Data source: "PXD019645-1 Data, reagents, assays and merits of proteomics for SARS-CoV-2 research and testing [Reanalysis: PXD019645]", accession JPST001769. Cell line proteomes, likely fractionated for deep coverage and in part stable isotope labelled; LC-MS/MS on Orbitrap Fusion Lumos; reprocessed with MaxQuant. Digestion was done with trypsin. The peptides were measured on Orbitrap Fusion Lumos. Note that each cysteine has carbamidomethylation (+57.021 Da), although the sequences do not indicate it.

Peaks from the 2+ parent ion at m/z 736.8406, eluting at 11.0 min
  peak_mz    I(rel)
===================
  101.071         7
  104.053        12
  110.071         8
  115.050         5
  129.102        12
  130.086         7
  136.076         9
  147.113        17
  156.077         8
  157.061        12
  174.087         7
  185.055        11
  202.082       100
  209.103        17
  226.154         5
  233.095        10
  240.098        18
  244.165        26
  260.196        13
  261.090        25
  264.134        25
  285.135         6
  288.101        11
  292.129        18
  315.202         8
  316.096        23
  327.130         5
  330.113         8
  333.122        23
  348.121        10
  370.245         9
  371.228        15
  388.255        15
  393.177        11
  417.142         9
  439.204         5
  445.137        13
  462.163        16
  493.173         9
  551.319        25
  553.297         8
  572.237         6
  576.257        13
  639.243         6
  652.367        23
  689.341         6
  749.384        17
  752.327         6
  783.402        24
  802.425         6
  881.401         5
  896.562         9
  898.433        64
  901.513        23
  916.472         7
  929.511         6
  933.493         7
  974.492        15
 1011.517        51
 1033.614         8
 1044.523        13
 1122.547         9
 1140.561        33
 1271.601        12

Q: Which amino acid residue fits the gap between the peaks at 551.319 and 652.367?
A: Observed 101.048, residue mass 101.048, matched to threonine (T).

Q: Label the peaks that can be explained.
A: 147.11 [y1 +K], 260.20 [y2 +L], 388.26 [y3 +Q], 551.32 [y4 +Y], 652.37 [y5 +T], 783.40 [y6 +M], 898.43 [y7 +D], 1011.52 [y8 +I], 1140.56 [y9 +E], 1271.60 [y10 +M], 202.08 [b2 +SN], 333.12 [b3 +M], 462.16 [b4 +E], 129.10 [y1-H2O], 130.09 [y1-NH3], 370.25 [y3-H2O], 371.23 [y3-NH3], 881.40 [y7-NH3], 1122.55 [y9-H2O], 185.06 [b2-NH3], 316.10 [b3-NH3], 445.14 [b4-NH3], 174.09 [a2], 233.10 [internal-MT], 261.09 [internal-ME], 264.13 [internal-YQ-CO], 292.13 [internal-YQ], 330.11 [internal-DMT-H2O], 348.12 [internal-DMT], 393.18 [internal-TYQ], 101.07 [imm(Q)], 104.05 [imm(M)], 136.08 [imm(Y)]

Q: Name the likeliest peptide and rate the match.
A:
#1 SNMEIDMTYQLK (prob. 0.99)

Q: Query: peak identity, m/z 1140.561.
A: Ion: y9. m/z: 1140.561. Corresponds to the last 9 residues (EIDMTYQLK), charge 1+.

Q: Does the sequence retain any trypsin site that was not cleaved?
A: None present.